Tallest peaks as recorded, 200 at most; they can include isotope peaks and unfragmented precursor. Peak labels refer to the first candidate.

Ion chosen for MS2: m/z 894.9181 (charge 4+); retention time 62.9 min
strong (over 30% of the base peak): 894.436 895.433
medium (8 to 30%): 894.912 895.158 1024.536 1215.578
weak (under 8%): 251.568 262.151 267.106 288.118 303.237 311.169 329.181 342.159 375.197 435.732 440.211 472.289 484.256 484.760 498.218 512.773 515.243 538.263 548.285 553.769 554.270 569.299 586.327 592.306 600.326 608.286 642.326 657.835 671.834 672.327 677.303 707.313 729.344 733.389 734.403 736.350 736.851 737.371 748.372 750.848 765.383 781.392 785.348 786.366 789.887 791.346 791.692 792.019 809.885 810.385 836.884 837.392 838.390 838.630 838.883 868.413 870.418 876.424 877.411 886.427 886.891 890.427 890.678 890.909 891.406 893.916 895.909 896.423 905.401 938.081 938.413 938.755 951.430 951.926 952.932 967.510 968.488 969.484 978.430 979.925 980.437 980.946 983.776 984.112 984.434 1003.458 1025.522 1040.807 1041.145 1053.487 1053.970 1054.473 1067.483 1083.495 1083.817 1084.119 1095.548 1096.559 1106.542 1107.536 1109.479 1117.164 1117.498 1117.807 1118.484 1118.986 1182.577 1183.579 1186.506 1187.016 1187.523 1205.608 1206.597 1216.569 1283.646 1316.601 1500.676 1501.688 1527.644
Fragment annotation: {"262.151": "y2", "267.106": "int HE", "288.118": "int TEG", "311.169": "b3-H2O", "329.181": "b3", "435.732": "y7++", "440.211": "b4-H2O", "472.289": "y4", "484.256": "y8++", "484.760": "y8++ isotope", "512.773": "y9++", "515.243": "b5", "548.285": "y10++", "553.769": "b10++", "554.270": "b10++ isotope", "569.299": "y5-NH3", "586.327": "y5", "642.326": "y12++", "671.834": "b12++", "733.389": "y6", "736.350": "b13++", "736.851": "b13++ isotope", "750.848": "y14++", "765.383": "b7", "786.366": "y15++", "791.346": "y22+++", "809.885": "b14++", "810.385": "b14++ isotope", "836.884": "y16++", "837.392": "y16++ isotope", "838.390": "b15++", "886.891": "b16-H2O++", "890.427": "precursor-H2O++++", "890.678": "precursor-NH3++++", "894.912": "precursor++++", "895.158": "precursor++++ isotope", "938.081": "y26+++", "938.413": "y26+++ isotope", "938.755": "y26+++ 2nd isotope", "951.430": "y18++", "951.926": "y18++ isotope", "952.932": "b17++", "967.510": "y8", "979.925": "y19++", "983.776": "y27+++", "984.112": "y27+++ isotope", "1003.458": "b18++", "1024.536": "y9", "1053.487": "y20++", "1067.483": "b20++", "1083.495": "y30+++", "1095.548": "y10", "1096.559": "y10 isotope", "1106.542": "b10", "1107.536": "b10 isotope", "1109.479": "y21-NH3++", "1117.164": "y31+++", "1117.498": "y31+++ isotope", "1182.577": "y11", "1183.579": "y11 isotope", "1186.506": "y22++", "1187.016": "y22++ isotope", "1187.523": "y22++ 2nd isotope", "1205.608": "b11", "1283.646": "y12", "1500.676": "y14", "1501.688": "y14 isotope"}
Shortlist:
1. (+57.02)-GLTEGLHGFHVHEFGDNTAGC(+57.02)TSAGPHFNPLSR, probability 0.65
Precursor neutral mass: 3575.643 Da

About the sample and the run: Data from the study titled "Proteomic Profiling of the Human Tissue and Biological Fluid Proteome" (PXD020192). The sample material stems from Homo sapiens. Experimental condition: material: medulla oblongata; clinical group: normal. Enzymatic digestion was performed using trypsin. Mass spectrometer: Q Exactive HF. Fragmentation method: HCD.